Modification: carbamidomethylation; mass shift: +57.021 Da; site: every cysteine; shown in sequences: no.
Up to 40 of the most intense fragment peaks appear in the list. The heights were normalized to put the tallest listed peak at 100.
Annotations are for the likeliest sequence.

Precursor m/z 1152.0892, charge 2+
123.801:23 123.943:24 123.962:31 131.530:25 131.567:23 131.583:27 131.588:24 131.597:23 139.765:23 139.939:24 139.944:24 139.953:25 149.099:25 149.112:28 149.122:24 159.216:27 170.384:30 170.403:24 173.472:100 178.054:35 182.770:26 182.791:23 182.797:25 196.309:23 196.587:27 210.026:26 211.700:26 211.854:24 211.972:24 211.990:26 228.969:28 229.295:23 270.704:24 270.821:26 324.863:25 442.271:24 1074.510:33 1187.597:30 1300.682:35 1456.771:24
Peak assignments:
y10 1074.510
y11 1187.597
y12 1300.682
y14 1456.771
Proposed peptide: SFEVAIAEGVIISDVQENSPAK (prob. 0.60)

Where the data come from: The sample was prepared from Candidatus Kuenenia stuttgartensis. Conditions of this sample: run type: fraction series; strain: CSTR1; material: cell extract; extract: size exclusion fraction F18 (0.5 mL); fraction: F18. The peptides result from digestion with trypsin. Spectra were acquired by HCD fragmentation; the instrument was Orbitrap Fusion.